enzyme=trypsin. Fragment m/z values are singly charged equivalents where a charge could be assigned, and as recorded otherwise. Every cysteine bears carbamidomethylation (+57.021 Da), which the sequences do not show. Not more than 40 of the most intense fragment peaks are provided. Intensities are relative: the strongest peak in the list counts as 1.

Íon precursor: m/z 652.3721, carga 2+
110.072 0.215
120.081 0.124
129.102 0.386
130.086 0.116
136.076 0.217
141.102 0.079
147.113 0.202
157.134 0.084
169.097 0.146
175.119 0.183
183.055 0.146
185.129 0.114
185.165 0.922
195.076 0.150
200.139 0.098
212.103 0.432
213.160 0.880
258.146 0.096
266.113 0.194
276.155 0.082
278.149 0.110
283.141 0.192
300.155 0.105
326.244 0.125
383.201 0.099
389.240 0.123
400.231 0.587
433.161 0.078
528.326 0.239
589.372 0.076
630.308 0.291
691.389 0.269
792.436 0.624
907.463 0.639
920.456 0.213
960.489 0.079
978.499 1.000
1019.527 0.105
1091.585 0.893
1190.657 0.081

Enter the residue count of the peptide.
It has 12 residues.

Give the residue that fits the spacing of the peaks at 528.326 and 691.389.
A gap of 163.063 fits tyrosine (Y), residue mass 163.063.

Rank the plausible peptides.
LVIADTYKPAGR
Reliability: 99%

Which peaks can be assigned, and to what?
978.499 is y9, 185.165 is a2, 1091.585 is y10, 213.160 is b2, 907.463 is y8, 792.436 is y7, 400.231 is y4, 691.389 is y6, 528.326 is y5, 136.076 is immonium Y, 175.119 is y1, 169.097 is PA internal, 326.244 is b3, 185.129 is IA internal, 300.155 is IAD internal, 383.201 is y4-NH3, 157.134 is IA-CO internal, 1190.657 is y11, 141.102 is PA-CO internal, 960.489 is y9-H2O

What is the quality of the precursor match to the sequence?
The calculated m/z comes out at 652.3721, for an error of 0.0 ppm.